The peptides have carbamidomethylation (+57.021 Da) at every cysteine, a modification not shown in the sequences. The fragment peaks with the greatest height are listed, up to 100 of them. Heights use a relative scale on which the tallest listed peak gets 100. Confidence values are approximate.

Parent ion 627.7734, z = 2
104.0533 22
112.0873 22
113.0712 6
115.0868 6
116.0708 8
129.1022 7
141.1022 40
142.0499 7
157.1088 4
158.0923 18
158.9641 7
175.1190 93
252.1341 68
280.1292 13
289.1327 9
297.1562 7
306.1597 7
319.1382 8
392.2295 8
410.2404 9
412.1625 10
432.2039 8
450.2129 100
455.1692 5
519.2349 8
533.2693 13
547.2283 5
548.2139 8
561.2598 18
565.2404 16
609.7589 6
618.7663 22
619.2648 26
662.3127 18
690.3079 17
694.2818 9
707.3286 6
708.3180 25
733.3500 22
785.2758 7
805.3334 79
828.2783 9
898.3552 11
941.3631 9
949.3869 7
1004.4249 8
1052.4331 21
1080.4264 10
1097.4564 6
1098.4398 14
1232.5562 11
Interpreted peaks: nothing assigned
Proposed sequence: no reliable match

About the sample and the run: enzyme=trypsin.